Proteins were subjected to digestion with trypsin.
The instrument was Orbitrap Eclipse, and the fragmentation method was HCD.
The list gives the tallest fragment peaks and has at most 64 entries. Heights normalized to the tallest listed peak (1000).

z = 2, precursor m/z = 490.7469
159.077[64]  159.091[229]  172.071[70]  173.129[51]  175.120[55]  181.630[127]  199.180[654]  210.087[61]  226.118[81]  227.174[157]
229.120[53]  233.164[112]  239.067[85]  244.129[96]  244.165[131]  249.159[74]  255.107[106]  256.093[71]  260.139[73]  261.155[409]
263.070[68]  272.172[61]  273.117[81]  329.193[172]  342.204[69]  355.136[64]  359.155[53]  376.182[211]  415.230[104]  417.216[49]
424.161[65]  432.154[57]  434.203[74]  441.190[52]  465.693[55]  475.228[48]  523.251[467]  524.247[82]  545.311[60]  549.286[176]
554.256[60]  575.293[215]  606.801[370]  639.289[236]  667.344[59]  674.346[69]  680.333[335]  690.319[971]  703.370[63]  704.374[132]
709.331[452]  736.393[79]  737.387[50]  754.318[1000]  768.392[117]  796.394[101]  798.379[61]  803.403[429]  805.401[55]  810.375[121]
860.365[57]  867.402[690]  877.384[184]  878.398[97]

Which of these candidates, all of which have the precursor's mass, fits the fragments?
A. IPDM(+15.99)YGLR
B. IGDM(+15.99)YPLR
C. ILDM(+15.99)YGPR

The peptide is ILDM(+15.99)YGPR (C). The b and y ions that match come to 3 for A, 4 for B and 10 for C.

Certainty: 0.99
Marked peaks: 175.120 (y(1)+) | 199.180 (a(2)+) | 227.174 (b(2)+) | 272.172 (y(2)+) | 329.193 (y(3)+) | 342.204 (b(3)+) | 434.203 (y(7)++) | 475.228 (y(4)-NH3+) | 575.293 (y(5)-CH4SO+) | 639.289 (y(5)+) | 690.319 (y(6)-CH4SO+) | 709.331 (b(6)+) | 754.318 (y(6)+) | 803.403 (y(7)-CH4SO+) | 867.402 (y(7)+)
Probable second peptide in the scan: NGTWFDNK, 2+, precursor 491.22. Ions: 172.071 (b(2)+) | 261.155 (y(2)+) | 273.117 (b(3)+) | 376.182 (y(3)+) | 523.251 (y(4)+) | 810.375 (y(6)+)